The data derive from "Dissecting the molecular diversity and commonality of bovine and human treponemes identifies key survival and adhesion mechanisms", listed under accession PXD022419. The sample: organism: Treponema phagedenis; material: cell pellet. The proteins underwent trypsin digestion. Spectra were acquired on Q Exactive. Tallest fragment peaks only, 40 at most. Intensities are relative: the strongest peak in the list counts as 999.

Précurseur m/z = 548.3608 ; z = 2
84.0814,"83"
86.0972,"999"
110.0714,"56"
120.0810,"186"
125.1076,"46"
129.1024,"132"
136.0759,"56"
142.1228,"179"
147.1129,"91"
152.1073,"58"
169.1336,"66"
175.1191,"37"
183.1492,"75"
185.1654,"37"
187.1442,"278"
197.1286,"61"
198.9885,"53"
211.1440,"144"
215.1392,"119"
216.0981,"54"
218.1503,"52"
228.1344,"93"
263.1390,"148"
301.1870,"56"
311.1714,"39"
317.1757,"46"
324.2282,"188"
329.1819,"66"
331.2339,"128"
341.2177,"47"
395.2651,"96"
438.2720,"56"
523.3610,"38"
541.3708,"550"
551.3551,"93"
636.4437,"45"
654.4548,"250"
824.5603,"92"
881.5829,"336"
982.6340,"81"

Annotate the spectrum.
y1 +K: 147.1129
y2 +A: 218.1503
y3 +I: 331.2339
y5 +PI: 541.3708
y6 +L: 654.4548
y8 +GI: 824.5603
y9 +G: 881.5829
y10 +T: 982.6340
b2 +LT: 215.1392
b4 +GG: 329.1819
y1-H2O: 129.1024
b2-H2O: 197.1286
b4-H2O: 311.1714
a2: 187.1442
a4: 301.1870
internal LP-CO: 183.1492
internal LP: 211.1440
internal TGG: 216.0981
internal GGI: 228.1344
internal ILP: 324.2282
internal GGIL: 341.2177
internal PIIA: 395.2651
imm. K-NH3: 84.0814
imm. L/I: 86.0972

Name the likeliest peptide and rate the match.
LTGGILPIIAK
Conf.: 98%

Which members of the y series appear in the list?
y1, y2, y3, y5, y6, y8, y9 and y10.